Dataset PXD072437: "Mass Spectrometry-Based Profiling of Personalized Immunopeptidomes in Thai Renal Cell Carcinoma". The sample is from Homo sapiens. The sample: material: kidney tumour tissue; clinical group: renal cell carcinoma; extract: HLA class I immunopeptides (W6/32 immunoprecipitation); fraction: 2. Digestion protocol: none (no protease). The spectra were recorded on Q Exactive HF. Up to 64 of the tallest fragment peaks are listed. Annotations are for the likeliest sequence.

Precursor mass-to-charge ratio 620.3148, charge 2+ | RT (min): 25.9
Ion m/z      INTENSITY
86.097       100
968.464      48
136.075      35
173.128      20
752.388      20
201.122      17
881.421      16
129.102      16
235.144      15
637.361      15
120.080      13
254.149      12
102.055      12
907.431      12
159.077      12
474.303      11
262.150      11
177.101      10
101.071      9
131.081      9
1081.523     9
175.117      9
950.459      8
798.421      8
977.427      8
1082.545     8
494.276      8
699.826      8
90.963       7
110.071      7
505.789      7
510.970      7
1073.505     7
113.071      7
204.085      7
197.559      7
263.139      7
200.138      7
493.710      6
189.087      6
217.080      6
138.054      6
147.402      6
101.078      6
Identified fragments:
| m/z | ion |
|---|---|
| 175.117 | y1+ +R |
| 262.150 | y2+ +S |
| 474.303 | y4+ +IV |
| 637.361 | y5+ +Y |
| 752.388 | y6+ +D |
| 881.421 | y7+ +E |
| 968.464 | y8+ +S |
| 159.077 | b2+ +AS |
| 950.459 | y8-H2O+ |
| 254.149 | b3-H2O+ |
| 131.081 | a2+ |
| 173.128 | internal-SL-CO |
| 189.087 | internal-SE-CO |
| 201.122 | internal-SL |
| 217.080 | internal-SE |
| 86.097 | imm(L/I) |
| 102.055 | imm(E) |
| 136.075 | imm(Y) |
First choice: ASLSEDYIVSR - near certain, 99%
Modifications: none | Chemical formula: C53H86N14O20 | Theoretical neutral mass: 1238.6143 Da | Share of listed intensity explained: 63% | Cleavages seen: 8 of 10 | From protein: Dynein axonemal heavy chain 11 (DNAH11, Q96DT5) | Observed mass: 1238.615 Da